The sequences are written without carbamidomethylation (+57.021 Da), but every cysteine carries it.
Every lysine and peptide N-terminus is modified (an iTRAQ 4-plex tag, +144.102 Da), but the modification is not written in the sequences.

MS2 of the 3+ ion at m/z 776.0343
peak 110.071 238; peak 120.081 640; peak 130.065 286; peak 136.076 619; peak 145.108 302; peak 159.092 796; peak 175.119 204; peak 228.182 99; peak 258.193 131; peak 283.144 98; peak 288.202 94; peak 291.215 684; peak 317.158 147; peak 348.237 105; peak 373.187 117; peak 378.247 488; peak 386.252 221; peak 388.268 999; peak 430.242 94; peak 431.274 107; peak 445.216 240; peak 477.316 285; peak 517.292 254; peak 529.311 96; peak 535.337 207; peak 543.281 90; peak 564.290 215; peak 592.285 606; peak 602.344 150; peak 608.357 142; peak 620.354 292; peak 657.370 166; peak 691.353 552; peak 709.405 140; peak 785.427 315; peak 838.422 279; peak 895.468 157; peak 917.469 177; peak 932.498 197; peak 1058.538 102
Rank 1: GDQFVFYEDWGETMVSK
Assignment confidence: near certain
Modifications: only the fixed ones
Backbone bonds with an ion: 11 of 16
Protein: Acylamino-acid-releasing enzyme (Apeh, Q8R146)
Taxon: Mus musculus
Fragment matches: 120.081 -> imm F, 136.076 -> imm Y, 145.108 -> cleaved tag, 159.092 -> imm W, 291.215 -> y1, 317.158 -> b2, 378.247 -> y2, 445.216 -> b3, 477.316 -> y3, 564.290 -> a4, 592.285 -> b4, 608.357 -> y4, 691.353 -> b5, 709.405 -> y5, 838.422 -> b6, 895.468 -> y7

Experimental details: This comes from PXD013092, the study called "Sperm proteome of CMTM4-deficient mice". Organism of origin: Mus musculus. Sample details: material: sperm; itraq mix: Cmtm4 knockout and wild type. The proteins were cleaved with trypsin. Note that the instrument was Q Exactive.